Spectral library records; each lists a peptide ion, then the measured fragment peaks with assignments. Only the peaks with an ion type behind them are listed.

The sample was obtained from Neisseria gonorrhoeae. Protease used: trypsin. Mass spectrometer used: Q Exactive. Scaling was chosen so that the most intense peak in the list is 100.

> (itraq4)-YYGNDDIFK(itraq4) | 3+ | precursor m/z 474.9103
120.081 16 <Imm-F>
136.076 4 <Imm-Y>
145.108 22 <intact tag>
280.178 7 <a1+>
291.215 70 <y1+>
308.172 21 <b1+>
438.283 100 <y2+>
443.240 4 <a2+>
471.236 10 <b2+>
528.258 12 <b3+>
551.368 9 <y3+>
642.300 22 <b4+>
666.397 2 <y4+>
740.303 5 <b5-NH3+>
757.327 21 <b5+>
855.331 7 <b6-NH3+>
872.354 36 <b6+>
Estimated confidence: 99%

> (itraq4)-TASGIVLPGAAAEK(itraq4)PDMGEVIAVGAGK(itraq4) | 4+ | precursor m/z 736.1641
145.109 15 <intact tag>
155.081 7 <internal PG>
226.118 12 <internal PGA>
291.215 25 <y1+>
297.155 8 <internal PGAA>
348.236 39 <y2+>
419.274 21 <y3+>
443.237 10 <b4-H2O+>
461.248 42 <b4+>
476.295 78 <y4+>
546.337 20 <a5+>
574.331 58 <b5+>
575.358 40 <y5+>
646.401 35 <y6+>
673.400 100 <b6+>
759.482 9 <y7+>
786.484 60 <b7+>
1554.913 18 <b14+>
2084.096 46 <b19+>
2156.169 13 <y20+>
2183.161 31 <b20+>
Estimated confidence: 99%

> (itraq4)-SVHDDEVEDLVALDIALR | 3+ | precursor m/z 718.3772
110.072 13 <Imm-H>
145.109 17 <intact tag>
175.119 20 <y1+>
300.155 7 <internal ALD>
359.241 7 <y3+>
468.268 8 <b3+>
472.327 27 <y4+>
587.352 15 <y5+>
698.318 50 <b5+>
700.437 33 <y6+>
771.474 59 <y7+>
799.376 14 <a6+>
827.363 73 <b6+>
870.542 29 <y8+>
898.440 13 <a7+>
926.432 19 <b7+>
1055.481 14 <b8+>
1098.647 11 <y10+>
1170.506 100 <b9+>
Estimated confidence: 99%

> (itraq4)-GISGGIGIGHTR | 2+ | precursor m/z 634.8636
110.072 13 <Imm-H>
145.109 11 <intact tag>
174.136 26 <a1+>
175.119 12 <y1+>
195.088 9 <internal GH>
202.131 59 <b1+>
287.220 28 <a2+>
315.215 17 <b2+>
384.237 10 <b3-H2O+>
453.220 10 <y4-NH3+>
459.268 8 <b4+>
470.247 12 <y4+>
516.290 30 <b5+>
625.853 7 <precursor-H2O++>
640.351 25 <y6+>
686.394 26 <b7+>
799.487 9 <b8+>
810.453 17 <y8+>
856.501 10 <b9+>
867.481 48 <y9+>
937.487 10 <y10-NH3+>
954.511 100 <y10+>
1067.595 30 <y11+>
Estimated confidence: 99%

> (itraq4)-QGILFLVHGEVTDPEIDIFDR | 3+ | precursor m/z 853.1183
110.069 46 <Imm-H>
120.081 29 <Imm-F>
145.109 25 <intact tag>
175.119 24 <y1+>
443.274 16 <b3+>
455.215 10 <internal DPEI>
550.299 24 <y4+>
556.358 22 <b4+>
703.426 37 <b5+>
816.514 40 <b6+>
1004.505 100 <y8+>
1220.589 21 <y10+>
1238.700 21 <b10+>
1505.726 13 <y13+>
Estimated confidence: 99%